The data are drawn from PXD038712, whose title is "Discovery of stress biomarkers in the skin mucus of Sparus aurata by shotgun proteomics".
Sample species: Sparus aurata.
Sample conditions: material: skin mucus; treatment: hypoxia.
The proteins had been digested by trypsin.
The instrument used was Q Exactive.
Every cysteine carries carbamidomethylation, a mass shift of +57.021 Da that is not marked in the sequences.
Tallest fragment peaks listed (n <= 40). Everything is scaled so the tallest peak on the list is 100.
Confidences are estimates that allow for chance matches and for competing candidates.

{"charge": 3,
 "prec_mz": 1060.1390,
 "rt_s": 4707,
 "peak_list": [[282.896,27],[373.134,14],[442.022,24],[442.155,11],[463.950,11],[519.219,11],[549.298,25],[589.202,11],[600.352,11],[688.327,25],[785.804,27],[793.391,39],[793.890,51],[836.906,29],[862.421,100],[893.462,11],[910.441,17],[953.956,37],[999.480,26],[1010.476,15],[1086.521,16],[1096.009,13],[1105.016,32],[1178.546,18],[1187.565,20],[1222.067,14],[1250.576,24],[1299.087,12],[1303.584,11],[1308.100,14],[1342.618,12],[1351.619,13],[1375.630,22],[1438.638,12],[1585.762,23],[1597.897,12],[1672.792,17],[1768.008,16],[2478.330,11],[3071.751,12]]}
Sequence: ESSSSSNGSFSSQSFSPISTTSHPTDSISSR
How sure: 90%
Mass error: -0.6 ppm
Matched intensity: 68%
Bonds covered: 14 of 30
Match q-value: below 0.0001
Organism: Sparus aurata
Residues whose order the peaks leave open: E1-N7, S11-Q13, P17-I18, S19-T20, P24-D26, S27-R31
Ion assignments: 373.134 is b4-18; 549.298 is y5; 688.327 is y13^2; 793.391 is y15^2; 793.890 is y15^2 iso1; 836.906 is y16^2; 862.421 is y8; 910.441 is y17^2; 953.956 is y18^2; 999.480 is y9; 1086.521 is y10; 1096.009 is y21-18^2; 1105.016 is y21^2; 1178.546 is y22^2; 1187.565 is y11; 1222.067 is y23^2; 1250.576 is y24^2; 1299.087 is y25-17^2; 1375.630 is y13; 1585.762 is y15; 1672.792 is y16